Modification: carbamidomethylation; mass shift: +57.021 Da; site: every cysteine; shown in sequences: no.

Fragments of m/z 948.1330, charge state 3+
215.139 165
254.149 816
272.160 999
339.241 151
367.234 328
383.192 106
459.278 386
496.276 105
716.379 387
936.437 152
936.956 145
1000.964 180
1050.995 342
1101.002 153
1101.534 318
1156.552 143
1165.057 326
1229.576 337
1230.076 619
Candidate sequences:
1) GLTLEQTVEAVQQGIEEGEDAADRAGR - fairly confident
Modifications: none | Monoisotopic mass: 2841.3741 Da | Precursor mass error: +1.1 ppm | Share of listed intensity explained: 78% | Cleavages seen: 7 of 26 | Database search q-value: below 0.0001 | Precursor neutral mass: 2841.377 Da
Assignments:
215.139 165 internal LT
254.149 816 b3-H2O
272.160 999 b3
339.241 151 ?
367.234 328 b4-H2O
383.192 106 ?
459.278 386 y4
496.276 105 b5-H2O
716.379 387 y7
936.437 152 y18++
936.956 145 ?
1000.964 180 y19++
1050.995 342 ?
1101.002 153 ?
1101.534 318 ?
1156.552 143 ?
1165.057 326 y22++
1229.576 337 y23++
1230.076 619 y23++ isotope

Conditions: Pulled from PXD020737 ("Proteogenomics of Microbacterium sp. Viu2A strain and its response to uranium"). This one is from Microbacterium sp. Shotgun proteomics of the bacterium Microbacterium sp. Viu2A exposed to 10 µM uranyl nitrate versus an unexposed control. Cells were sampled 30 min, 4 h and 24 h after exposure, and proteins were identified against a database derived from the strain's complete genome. Conditions of this sample: strain: Viu2A. Enzyme: trypsin. Recorded on Q Exactive HF.